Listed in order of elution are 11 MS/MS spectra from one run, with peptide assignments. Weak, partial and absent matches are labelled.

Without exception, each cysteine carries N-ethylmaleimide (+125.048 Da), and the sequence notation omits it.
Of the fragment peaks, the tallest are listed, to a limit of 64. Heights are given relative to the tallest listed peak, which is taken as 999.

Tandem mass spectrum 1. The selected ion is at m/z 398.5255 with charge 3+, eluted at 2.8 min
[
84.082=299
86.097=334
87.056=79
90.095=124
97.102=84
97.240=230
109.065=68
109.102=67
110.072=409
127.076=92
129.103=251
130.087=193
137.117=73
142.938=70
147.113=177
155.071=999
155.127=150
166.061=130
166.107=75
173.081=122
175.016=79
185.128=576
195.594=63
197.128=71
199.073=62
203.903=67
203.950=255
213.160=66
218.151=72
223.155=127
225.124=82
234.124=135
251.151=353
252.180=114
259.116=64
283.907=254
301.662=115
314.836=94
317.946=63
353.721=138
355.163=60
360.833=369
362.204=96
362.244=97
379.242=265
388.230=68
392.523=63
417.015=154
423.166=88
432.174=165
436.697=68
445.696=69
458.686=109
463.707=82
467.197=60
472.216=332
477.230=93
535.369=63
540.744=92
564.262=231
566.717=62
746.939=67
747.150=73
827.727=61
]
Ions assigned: no ion series assigned
Ranking: unknown

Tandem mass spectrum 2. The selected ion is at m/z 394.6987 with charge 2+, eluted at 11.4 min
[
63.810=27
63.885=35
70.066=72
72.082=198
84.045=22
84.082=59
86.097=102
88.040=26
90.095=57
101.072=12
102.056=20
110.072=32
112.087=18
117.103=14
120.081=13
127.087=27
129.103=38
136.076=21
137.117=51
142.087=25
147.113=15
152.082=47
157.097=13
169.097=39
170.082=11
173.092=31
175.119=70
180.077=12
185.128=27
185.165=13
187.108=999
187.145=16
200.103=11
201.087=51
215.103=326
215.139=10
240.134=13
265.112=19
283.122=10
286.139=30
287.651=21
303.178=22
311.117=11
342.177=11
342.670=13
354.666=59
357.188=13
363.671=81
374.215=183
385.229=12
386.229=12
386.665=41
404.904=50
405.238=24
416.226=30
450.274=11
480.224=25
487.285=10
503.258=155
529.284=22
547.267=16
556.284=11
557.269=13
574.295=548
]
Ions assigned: 72.082: Imm-V, 84.045: Imm-E-H2O, 88.040: a_1, 101.072: Imm-Q, 102.056: Imm-E, 112.087: Imm-R-NH3, 173.092: internal AE-CO, 175.119: y_1, 187.108: a_2, 200.103: internal AQ, 201.087: internal AE, 215.103: b_2, 286.139: b_3, 287.651: y_5 2+, 303.178: y_2, 357.188: y_3-NH3, 374.215: y_3, 503.258: y_4, 556.284: y_5-H2O, 557.269: y_5-NH3, 574.295: y_5
Ranking:
* DVAEAQR: moderate, 80%

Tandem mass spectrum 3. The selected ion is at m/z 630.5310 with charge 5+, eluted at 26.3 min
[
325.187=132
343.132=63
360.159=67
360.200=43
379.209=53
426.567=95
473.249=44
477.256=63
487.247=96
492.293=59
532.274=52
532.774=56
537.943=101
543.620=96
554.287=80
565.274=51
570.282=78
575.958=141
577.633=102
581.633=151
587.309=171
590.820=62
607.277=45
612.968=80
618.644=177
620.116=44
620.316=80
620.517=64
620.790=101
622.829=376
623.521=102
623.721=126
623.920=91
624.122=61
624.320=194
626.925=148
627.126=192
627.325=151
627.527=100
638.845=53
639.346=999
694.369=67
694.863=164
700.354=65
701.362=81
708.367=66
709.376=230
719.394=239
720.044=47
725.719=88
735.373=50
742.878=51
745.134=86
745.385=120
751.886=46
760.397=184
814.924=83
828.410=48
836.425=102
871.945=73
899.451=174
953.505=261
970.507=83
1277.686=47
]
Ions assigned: no ion series assigned
Ranking: no reliable match

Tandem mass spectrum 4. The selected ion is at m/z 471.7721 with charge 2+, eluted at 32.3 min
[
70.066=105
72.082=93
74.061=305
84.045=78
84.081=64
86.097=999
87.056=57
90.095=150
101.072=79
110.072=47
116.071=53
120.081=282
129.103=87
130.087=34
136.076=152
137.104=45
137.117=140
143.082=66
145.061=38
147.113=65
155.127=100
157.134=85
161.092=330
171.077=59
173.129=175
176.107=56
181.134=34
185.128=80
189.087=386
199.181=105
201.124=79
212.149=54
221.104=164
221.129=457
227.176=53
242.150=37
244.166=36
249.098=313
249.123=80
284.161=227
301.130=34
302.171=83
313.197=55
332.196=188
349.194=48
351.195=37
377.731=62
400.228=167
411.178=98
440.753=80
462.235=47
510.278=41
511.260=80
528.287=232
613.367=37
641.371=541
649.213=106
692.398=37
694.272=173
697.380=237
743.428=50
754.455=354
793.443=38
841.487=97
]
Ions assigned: 70.066: Imm-P, 74.061: a_1, 84.081: Imm-K-NH3, 86.097: Imm-L/I, 129.103: y_1-H2O, 130.087: y_1-NH3, 147.113: y_1, 161.092: a_2, 171.077: b_2-H2O, 173.129: internal SL-CO, 189.087: b_2, 201.124: internal SL, 221.129: b_4-NH3 2+, 284.161: b_3-H2O, 302.171: b_3, 377.731: y_7 2+, 641.371: y_6, 754.455: y_7, 841.487: y_8
Ranking:
* TSLRSPPGK: very weak, 25%

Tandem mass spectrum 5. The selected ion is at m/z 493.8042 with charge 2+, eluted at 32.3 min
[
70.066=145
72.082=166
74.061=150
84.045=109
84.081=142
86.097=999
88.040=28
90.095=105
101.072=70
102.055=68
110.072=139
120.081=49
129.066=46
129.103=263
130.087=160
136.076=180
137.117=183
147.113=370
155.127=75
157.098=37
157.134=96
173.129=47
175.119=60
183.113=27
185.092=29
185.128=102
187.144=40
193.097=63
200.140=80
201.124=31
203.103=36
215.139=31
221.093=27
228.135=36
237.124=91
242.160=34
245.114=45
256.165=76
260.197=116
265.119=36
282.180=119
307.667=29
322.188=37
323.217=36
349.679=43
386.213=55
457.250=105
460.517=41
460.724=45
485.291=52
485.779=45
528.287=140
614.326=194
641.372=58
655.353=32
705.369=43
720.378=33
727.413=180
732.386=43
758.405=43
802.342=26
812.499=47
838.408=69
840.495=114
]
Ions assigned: 84.045: Imm-E-H2O, 84.081: Imm-K-NH3, 86.097: Imm-L/I, 101.072: Imm-Q, 102.055: Imm-E, 129.103: y_1-H2O, 130.087: y_1-NH3, 147.113: y_1, 260.197: y_2, 307.667: b_5 2+, 614.326: b_5, 727.413: b_6, 812.499: a_7, 840.495: b_7
Ranking:
* RLSQEIIK: weak, 60%

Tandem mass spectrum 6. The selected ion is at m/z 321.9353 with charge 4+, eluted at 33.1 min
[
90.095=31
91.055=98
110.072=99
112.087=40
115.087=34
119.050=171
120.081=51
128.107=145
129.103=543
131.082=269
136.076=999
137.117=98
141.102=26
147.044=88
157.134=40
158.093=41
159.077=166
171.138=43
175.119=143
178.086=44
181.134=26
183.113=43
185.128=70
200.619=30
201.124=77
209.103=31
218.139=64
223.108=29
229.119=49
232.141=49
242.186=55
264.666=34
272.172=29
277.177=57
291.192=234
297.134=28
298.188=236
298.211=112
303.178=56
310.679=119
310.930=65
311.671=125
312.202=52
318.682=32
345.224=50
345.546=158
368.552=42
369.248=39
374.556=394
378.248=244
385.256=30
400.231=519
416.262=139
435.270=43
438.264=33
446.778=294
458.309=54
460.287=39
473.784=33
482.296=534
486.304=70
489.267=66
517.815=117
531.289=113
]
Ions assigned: 110.072: Imm-H, 112.087: Imm-R-NH3, 131.082: internal SA-CO, 136.076: Imm-Y, 158.093: y_1-NH3, 159.077: internal SA, 175.119: y_1, 209.103: internal AH, 223.108: a_2, 298.188: y_7 3+, 345.546: y_9 3+, 374.556: y_10 3+, 378.248: y_6 2+, 438.264: y_7-NH3 2+, 446.778: y_7 2+, 473.784: y_8-NH3 2+, 482.296: y_8 2+, 486.304: y_4, 517.815: y_9 2+
Ranking:
* YSAAHLRPITR: strong, 95%

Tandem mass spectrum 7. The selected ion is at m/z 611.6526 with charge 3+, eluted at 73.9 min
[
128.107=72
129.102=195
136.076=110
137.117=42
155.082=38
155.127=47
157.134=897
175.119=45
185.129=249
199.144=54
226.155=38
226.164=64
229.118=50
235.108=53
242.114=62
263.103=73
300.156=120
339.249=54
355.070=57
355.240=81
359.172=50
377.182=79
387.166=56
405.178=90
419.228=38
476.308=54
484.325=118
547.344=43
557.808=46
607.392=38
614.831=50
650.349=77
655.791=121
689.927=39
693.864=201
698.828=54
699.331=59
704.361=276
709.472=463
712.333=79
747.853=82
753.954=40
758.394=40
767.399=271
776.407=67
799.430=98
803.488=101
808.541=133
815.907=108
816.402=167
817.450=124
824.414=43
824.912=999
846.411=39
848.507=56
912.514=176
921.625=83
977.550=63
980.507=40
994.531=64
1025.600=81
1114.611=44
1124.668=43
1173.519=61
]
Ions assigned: no ion series assigned
Ranking: none found

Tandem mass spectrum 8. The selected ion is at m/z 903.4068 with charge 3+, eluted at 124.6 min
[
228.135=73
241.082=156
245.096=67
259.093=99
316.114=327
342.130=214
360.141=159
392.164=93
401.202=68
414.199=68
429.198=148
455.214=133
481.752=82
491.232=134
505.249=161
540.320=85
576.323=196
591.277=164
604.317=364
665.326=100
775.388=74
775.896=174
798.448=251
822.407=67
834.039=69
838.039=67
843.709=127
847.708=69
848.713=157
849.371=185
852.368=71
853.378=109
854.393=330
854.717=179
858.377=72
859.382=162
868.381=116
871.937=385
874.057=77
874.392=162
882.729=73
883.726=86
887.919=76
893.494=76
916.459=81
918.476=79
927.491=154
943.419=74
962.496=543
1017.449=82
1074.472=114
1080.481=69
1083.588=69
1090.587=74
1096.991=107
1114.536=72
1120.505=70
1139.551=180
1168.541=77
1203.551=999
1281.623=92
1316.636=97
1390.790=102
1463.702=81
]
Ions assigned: no ion series assigned
Ranking: unassigned
Several fragments fit a peptide of similar m/z: VPM[Oxidation]FLPSSCLTM[Oxidation]APR (2+), giving 491.232: b_4, 604.317: b_5, 1203.551: y_10, 1316.636: y_11, 1463.702: y_12

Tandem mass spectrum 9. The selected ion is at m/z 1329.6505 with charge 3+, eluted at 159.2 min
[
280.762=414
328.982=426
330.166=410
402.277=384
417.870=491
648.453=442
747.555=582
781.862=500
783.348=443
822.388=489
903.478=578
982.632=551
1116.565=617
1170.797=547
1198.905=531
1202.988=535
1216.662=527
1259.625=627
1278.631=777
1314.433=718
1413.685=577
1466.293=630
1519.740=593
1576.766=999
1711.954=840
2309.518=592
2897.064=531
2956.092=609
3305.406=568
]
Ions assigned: no ion series assigned
Ranking: unknown

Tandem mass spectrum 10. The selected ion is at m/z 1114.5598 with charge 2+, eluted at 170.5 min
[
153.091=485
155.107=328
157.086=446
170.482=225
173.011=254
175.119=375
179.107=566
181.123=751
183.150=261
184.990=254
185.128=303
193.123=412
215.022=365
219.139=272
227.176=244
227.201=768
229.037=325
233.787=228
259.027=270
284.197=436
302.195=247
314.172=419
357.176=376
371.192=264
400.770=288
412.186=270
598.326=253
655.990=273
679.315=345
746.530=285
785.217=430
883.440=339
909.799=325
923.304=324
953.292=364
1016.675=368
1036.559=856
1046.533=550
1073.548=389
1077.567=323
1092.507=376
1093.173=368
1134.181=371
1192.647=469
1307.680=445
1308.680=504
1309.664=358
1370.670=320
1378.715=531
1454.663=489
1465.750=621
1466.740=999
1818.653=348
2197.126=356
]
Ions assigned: no ion series assigned
Ranking: no reliable match

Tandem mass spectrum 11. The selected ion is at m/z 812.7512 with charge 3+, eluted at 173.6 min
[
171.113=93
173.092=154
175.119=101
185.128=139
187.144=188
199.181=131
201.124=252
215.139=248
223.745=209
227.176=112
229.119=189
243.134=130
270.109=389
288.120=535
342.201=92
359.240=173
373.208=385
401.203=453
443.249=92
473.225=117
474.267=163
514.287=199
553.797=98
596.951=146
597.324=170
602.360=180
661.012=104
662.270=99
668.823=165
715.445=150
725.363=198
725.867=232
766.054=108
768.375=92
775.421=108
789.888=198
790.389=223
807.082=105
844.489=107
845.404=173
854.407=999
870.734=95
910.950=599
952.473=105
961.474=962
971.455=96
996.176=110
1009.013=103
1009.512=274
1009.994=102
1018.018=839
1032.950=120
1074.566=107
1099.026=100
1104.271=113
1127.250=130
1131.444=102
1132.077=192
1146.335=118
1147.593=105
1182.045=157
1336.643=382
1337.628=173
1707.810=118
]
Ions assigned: no ion series assigned
Ranking: none found

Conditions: Taxon: Drosophila melanogaster. Recorded for this sample: strain: S2R+; material: cells; silac mix: Hakai knockdown (heavy) vs lacZ control knockdown (light), forward. Cleaved with trypsin. MS/MS on Q Exactive Plus, fragmentation by HCD.